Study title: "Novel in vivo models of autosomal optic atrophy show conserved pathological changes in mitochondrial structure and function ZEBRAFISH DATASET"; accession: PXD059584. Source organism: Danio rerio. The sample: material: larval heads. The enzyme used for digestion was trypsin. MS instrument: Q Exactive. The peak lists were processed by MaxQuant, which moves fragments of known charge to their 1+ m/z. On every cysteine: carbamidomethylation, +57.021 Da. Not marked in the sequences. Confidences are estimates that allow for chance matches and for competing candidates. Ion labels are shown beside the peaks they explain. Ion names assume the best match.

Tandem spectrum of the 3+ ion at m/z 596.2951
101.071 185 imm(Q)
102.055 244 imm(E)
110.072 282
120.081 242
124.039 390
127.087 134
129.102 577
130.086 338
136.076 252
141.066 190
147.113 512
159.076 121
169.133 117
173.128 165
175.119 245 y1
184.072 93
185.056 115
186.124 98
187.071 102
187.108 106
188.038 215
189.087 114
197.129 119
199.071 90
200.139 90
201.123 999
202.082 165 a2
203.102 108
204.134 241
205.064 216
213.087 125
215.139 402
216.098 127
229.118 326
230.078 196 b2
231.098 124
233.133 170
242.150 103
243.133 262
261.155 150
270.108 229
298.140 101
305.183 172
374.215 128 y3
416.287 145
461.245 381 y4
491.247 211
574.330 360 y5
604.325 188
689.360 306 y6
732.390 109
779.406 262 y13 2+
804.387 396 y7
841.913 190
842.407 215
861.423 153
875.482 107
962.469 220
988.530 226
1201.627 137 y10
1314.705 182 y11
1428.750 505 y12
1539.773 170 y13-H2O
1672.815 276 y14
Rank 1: NDENIRQIN[Deamidated]DLSAQR (very low); or NDENLRQLN[Deamidated]DLSAQR (very low); or NDENLRQIN[Deamidated]DLSAQR (very low)